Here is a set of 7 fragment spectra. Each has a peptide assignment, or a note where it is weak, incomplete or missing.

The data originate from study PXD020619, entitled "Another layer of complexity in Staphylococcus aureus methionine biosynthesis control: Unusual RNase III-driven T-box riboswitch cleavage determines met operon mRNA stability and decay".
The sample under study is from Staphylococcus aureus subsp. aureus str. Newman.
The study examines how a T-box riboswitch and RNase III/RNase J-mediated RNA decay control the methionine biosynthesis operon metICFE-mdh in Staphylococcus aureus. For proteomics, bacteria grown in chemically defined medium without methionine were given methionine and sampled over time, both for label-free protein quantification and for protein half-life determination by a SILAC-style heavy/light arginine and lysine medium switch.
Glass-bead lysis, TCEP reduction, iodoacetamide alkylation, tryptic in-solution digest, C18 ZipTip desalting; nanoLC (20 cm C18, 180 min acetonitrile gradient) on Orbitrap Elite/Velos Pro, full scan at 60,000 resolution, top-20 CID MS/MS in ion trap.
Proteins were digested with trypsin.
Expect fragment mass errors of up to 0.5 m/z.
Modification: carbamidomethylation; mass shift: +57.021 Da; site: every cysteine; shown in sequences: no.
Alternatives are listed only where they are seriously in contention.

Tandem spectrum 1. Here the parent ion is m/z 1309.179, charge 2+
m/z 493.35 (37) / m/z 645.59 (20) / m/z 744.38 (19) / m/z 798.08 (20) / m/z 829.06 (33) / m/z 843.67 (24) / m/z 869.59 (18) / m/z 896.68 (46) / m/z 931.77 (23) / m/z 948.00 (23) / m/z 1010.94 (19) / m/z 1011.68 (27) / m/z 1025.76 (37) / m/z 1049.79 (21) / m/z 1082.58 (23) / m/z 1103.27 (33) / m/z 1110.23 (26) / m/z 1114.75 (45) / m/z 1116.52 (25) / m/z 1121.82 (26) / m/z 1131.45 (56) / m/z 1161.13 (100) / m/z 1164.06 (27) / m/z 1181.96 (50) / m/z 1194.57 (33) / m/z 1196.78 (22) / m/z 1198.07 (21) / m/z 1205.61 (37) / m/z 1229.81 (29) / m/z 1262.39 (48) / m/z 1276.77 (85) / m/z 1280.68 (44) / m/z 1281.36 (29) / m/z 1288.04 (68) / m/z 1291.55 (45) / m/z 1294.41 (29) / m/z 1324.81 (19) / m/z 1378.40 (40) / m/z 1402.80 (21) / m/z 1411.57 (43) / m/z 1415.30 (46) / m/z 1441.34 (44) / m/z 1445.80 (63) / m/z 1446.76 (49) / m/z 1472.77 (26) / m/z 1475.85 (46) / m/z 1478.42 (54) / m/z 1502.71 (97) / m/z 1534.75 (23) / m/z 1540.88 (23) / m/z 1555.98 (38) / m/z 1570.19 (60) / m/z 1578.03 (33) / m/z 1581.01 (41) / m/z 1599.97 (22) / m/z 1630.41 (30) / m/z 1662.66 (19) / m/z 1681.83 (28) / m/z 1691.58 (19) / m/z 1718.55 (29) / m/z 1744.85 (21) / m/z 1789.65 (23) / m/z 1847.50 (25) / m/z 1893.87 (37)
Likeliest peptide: none found
Measured neutral mass: 2616.343 Da

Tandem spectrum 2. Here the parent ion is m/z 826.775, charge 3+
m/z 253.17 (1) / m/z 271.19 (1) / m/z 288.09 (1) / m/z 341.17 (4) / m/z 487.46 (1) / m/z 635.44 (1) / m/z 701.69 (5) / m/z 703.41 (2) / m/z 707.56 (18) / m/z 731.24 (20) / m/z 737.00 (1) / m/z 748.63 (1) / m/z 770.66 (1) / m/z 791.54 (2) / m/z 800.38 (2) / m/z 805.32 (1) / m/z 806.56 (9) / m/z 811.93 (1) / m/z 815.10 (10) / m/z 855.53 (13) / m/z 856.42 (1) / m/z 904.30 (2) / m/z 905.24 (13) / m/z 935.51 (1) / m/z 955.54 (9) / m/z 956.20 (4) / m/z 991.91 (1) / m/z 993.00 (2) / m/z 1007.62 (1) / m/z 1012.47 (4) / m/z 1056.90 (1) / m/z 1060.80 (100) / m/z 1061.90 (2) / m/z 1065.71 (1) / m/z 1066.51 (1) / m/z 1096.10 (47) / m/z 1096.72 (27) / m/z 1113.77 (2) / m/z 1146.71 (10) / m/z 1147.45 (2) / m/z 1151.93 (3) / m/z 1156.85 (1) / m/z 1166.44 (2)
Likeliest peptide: no reliable match
Measured neutral mass: 2477.303 Da

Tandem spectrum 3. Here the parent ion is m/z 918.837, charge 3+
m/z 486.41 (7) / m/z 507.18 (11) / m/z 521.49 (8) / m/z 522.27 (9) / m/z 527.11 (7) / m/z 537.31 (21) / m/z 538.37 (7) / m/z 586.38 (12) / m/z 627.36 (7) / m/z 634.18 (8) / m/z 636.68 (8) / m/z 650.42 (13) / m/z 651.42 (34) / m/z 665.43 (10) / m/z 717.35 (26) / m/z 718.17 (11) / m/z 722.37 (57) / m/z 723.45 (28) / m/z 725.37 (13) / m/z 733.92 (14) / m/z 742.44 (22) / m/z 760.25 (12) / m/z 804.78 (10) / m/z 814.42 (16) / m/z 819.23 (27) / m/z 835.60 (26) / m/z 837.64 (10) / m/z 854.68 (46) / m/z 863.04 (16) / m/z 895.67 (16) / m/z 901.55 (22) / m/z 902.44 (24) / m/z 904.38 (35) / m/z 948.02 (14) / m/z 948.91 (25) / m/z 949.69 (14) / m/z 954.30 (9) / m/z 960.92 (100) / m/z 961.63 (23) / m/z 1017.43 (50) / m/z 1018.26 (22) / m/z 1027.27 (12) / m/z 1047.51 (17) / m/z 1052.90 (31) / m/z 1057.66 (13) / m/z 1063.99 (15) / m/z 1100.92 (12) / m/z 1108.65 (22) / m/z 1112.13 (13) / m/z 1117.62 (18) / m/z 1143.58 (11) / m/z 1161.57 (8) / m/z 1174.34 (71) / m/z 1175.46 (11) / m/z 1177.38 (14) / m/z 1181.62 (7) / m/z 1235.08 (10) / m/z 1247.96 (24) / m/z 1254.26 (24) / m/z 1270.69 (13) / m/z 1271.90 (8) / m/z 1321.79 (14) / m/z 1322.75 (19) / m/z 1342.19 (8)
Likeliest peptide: none found
Measured neutral mass: 2753.489 Da

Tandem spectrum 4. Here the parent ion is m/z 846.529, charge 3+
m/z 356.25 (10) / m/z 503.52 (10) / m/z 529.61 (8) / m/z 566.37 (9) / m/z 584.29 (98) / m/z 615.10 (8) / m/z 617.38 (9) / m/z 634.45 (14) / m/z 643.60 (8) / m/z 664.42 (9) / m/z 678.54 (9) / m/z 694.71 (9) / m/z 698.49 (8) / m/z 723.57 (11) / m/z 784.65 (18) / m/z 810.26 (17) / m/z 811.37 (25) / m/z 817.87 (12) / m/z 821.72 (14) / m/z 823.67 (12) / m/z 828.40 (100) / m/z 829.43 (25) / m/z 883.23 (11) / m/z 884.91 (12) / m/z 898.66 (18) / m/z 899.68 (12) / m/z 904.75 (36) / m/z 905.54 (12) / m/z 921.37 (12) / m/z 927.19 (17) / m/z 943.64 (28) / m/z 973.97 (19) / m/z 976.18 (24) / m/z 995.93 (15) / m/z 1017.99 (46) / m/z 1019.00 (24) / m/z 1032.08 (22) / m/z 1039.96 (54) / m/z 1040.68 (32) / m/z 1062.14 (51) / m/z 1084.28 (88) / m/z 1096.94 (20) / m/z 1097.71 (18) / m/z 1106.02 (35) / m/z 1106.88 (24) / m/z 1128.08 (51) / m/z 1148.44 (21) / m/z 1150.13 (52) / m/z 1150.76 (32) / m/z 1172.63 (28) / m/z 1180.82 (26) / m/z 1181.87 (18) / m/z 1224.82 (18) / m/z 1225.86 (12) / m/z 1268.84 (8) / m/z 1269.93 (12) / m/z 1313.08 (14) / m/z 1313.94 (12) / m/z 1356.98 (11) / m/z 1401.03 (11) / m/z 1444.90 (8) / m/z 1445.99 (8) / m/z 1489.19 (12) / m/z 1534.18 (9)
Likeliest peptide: none found
Measured neutral mass: 2536.565 Da

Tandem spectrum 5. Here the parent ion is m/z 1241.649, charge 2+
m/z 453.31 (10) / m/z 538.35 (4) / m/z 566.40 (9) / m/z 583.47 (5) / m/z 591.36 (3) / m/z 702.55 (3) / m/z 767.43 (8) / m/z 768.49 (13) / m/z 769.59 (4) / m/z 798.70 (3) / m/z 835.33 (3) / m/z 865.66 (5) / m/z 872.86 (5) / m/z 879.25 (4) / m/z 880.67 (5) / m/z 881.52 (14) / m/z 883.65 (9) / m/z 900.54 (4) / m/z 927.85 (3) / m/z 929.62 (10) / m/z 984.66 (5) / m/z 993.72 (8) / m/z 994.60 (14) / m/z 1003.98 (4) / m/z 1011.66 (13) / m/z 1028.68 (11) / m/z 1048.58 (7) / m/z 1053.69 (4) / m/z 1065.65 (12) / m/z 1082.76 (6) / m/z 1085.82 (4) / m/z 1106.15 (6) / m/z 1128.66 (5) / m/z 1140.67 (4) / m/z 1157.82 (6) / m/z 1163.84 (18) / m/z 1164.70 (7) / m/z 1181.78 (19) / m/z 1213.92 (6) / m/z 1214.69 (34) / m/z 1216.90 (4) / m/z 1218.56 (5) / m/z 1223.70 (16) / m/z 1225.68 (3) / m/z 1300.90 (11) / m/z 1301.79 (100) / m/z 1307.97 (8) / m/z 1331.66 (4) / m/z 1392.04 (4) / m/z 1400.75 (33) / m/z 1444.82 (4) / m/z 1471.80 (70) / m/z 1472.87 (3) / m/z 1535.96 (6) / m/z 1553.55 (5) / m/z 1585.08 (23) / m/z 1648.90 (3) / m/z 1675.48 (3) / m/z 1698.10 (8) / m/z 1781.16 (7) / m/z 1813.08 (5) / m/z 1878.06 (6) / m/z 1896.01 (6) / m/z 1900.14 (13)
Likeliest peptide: no confident match
Measured neutral mass: 2481.283 Da

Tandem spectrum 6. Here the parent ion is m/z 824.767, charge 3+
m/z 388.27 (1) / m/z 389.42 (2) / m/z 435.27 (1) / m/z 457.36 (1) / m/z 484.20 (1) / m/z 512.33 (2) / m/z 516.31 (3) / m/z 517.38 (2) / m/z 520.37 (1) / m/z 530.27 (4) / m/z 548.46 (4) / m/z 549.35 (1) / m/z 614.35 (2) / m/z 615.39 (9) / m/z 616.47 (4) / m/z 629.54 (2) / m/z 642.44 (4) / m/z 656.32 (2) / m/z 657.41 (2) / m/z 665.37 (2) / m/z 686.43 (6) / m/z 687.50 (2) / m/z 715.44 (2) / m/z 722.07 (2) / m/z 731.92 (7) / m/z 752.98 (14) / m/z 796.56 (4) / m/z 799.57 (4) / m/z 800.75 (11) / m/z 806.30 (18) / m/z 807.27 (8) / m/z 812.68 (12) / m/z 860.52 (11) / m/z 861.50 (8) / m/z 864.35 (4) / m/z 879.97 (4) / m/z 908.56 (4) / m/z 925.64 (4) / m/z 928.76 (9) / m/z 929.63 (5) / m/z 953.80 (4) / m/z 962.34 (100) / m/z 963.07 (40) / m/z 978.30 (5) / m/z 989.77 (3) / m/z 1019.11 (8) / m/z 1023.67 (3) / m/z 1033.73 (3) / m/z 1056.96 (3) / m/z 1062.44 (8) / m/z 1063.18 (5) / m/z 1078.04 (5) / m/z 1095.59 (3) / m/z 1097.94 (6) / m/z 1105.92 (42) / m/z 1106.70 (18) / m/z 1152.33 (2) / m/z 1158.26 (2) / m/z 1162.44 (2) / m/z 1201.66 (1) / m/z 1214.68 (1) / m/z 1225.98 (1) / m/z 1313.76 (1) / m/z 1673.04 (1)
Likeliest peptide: no reliable match
Measured neutral mass: 2471.279 Da

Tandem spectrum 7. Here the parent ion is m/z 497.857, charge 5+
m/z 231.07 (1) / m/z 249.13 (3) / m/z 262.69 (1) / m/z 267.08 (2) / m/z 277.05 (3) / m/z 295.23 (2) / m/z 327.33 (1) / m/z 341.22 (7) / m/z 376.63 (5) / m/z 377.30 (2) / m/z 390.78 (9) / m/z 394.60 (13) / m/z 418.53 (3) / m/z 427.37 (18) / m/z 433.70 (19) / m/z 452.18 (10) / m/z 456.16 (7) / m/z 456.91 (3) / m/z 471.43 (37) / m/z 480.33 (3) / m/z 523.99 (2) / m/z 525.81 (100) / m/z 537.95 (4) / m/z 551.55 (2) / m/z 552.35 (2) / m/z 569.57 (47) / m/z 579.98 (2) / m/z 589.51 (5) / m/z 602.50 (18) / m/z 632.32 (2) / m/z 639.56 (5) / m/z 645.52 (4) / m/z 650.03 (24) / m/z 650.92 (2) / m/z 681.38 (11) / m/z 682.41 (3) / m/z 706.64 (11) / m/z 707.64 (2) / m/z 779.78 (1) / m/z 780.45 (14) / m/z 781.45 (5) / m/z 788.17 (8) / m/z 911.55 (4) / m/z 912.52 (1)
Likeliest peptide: MRTYEVMYIVRPNIEEDAKK (99%)
Mods: none; Formula: C109H177N29O33S2; Bonds covered: 6 of 19; Measured neutral mass: 2484.249 Da
Assignments: y(11)++ = 650.03, y(11)+++ = 433.70, y(12)++ = 706.64, y(12)+++ = 471.43, y(13)++ = 788.17, y(13)+++ = 525.81, y(14)+++ = 569.57, y(15)+++ = 602.50, b(4) = 552.35, b(5) = 681.38, b(5)++ = 341.22, b(6) = 780.45, b(6)++ = 390.78, b(7) = 911.55, b(8)++ = 537.95, b(5) isotope = 682.41, b(6) isotope = 781.45, b(7) isotope = 912.52